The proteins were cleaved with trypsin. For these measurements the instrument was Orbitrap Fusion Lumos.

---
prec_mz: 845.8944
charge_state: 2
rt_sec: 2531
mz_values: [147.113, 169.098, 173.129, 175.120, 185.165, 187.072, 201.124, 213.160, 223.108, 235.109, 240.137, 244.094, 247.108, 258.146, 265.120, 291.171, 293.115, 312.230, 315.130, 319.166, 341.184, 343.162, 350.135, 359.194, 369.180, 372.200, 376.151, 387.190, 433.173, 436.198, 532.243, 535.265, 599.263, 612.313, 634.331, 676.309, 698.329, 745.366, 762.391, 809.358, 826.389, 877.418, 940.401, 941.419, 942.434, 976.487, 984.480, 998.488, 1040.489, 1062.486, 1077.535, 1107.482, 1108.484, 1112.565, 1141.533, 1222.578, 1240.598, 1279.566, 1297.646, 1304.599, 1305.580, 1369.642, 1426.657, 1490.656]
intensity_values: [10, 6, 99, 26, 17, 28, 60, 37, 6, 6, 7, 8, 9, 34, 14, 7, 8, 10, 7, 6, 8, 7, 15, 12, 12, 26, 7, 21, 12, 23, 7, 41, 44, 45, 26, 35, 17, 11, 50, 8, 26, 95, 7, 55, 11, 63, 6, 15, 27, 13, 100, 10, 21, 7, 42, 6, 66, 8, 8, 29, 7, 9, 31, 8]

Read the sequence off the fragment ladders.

Neutral mass 1689.774 Da (precursor m/z 845.8944, 2+).

Starting from water plus a proton (19.018), the y series reads from the C-terminus:
y1 175.120: +156.102 = R
y 436.198: +261.078 = maybe M(+15.99) + N; order not shown
y 599.263: +163.065 = Y
y 698.329: +99.066 = V
y 826.389: +128.060 = Q
y 941.419: +115.030 = D
y 1040.489: +99.070 = V
y 1141.533: +101.044 = T
y 1304.599: +163.066 = Y
y 1490.656: +186.057 = maybe A + D, or E + G; order not shown
Step from the last y ion to MH+: 200.13 = maybe L/I + S, or T + V; order not shown

The b ions, taken from the N-terminus, build up from a proton (1.007):
b2 201.124: +200.117 = maybe L/I + S, or T + V; order not shown
b3 258.146: +57.022 = G
b4 387.190: +129.044 = E
b 1369.642: +982.452 = a gap, not read here
Difference between MH+ less water and the last b ion: 303.13 = maybe M(+15.99) + R; order not shown

The complement of y 436.198 lies 114.05 from b 1369.642: a gap consistent with N, or G + G
The complement of y 175.120 lies 147.03 from b 1369.642: M(+15.99)

Result: [200.117]GEYTVDQVY[114.05]M(ox)R, incomplete where a mass is shown.

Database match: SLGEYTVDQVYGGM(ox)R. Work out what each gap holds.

200.117 Da is SL, whose residues add up to 200.116.
114.05 Da is GG, whose residues add up to 114.043.
Total: 1689.767 Da calculated, 1689.774 Da from the precursor.

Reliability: 99%
Peak annotations: a2 173.129, y1 175.120, b2 201.124, b3-18 240.137, b3 258.146, int VDQ 343.162, int GEY 350.135, a4 359.194, b4-18 369.180, y4-64 372.200, b4 387.190, y4 436.198, b5-18 532.243, y5-64 535.265, y5 599.263, y6-64 634.331, y6 698.329, y7-64 762.391, y7-17 809.358, y7 826.389, y8-64 877.418, y8 941.419, y9-64 976.487, y9 1040.489, y10-64 1077.535, y10 1141.533, y11-64 1240.598, y11 1304.599, b13 1369.642, y13-64 1426.657, y13 1490.656